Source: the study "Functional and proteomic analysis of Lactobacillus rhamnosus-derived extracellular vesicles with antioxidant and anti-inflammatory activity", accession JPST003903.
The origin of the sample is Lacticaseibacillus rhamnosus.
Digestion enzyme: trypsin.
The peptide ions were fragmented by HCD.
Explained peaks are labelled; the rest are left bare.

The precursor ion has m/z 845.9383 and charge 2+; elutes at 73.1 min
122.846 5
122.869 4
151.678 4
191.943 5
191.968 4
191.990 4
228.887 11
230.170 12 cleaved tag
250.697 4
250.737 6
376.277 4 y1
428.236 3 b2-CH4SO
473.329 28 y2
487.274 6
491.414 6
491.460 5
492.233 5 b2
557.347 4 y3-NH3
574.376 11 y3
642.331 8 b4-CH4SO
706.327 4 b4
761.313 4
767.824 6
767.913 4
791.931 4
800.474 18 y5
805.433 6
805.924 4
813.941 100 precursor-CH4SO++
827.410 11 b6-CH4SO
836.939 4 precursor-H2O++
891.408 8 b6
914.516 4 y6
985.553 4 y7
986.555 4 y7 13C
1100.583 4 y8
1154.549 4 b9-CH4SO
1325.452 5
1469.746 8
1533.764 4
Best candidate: [TMT6plex]-M[Oxidation]DVDANPETPK[TMT6plex]
Estimated confidence: near certain, 99%
Mods: a TMT 6/10/11-plex tag on the N-terminus, oxidation on M1 and a TMT 6/10/11-plex tag on K11
Precursor mass error: -1.7 ppm
Residues the ladder does not order: M1-D2, P7-E8